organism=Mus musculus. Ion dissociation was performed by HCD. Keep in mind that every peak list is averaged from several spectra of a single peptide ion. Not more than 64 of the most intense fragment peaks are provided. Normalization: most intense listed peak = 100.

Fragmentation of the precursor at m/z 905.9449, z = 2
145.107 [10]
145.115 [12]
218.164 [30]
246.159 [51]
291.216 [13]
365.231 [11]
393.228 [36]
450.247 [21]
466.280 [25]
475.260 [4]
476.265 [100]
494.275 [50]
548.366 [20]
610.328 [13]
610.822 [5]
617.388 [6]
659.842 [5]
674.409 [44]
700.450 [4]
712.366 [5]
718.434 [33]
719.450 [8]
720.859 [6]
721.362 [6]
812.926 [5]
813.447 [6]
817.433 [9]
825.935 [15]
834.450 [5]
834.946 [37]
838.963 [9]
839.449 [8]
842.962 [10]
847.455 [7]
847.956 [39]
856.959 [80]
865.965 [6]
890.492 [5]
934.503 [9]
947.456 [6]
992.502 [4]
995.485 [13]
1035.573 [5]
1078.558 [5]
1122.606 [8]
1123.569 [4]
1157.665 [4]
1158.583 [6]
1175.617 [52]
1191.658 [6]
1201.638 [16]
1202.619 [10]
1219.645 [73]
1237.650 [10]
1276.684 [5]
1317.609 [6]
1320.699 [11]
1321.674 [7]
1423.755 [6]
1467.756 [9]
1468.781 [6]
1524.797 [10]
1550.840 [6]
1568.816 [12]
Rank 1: (+144.10)-TFTPSTTDTS(+79.97)TRK(+144.10)
Conf.: 90%
Could also be: (+144.10)-TFTPSTTDT(+79.97)STRK(+144.10) - 10%
Localization is not certain.
PTMs: an iTRAQ 4-plex tag on the N-terminus, phosphorylation on S10 and an iTRAQ 4-plex tag on K13
Monoisotopic mass: 1809.8753 Da
Share of listed intensity explained: 57%
Cleavages seen: 6 of 12
Protein: C5a anaphylatoxin chemotactic receptor 1 (C5ar1, P30993)
Residues: 335-347
Order not fixed by the main ion series: P4-D8, T9-S10, T11-R12
Peak annotations under the best match: 476.27 -> b3-H2O, 856.96 -> prec-H3PO4^2+, 1219.65 -> y10-H3PO4, 246.16 -> b1, 494.28 -> b3, 393.23 -> b2, 718.43 -> y5-H3PO4, 218.16 -> a1, 466.28 -> a3, 548.37 -> y3, 995.49 -> b8, 610.33 -> y10-H3PO4^2+, 291.22 -> y1, 1320.70 -> y11-H3PO4, 365.23 -> a2, 145.11 -> cleaved tag, 1467.76 -> y12-H3PO4, 934.50 -> y7-H3PO4, 617.39 -> y4-H3PO4, 1468.78 -> y12-H3PO4 13C, 610.82 -> y10-H3PO4^2+ 13C